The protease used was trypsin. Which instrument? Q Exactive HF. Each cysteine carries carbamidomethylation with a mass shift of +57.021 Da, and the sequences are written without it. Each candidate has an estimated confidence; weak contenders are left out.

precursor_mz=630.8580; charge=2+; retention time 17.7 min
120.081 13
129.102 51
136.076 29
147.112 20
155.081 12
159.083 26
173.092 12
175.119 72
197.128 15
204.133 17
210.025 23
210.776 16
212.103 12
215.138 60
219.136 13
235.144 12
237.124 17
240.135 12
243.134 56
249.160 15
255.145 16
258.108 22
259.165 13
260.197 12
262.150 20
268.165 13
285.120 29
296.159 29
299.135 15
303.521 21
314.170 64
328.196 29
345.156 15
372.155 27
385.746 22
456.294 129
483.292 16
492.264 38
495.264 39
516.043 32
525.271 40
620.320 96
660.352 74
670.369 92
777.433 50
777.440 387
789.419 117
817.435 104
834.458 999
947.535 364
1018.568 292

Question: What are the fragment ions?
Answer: 155.081 = internal GP, 175.119 = y1, 215.138 = a2, 243.134 = b2, 268.165 = internal LGP, 296.159 = b3-18, 314.170 = b3, 456.294 = y4, 777.440 = y7, 817.435 = y8-17, 834.458 = y8, 947.535 = y9, 1018.568 = y10

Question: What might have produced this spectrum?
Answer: ELALGPSHPAIR [high, 99%]

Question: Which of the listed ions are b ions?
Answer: b2 and b3.

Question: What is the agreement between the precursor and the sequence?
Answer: The mass error is +2.2 ppm, as the calculated m/z is 630.8566.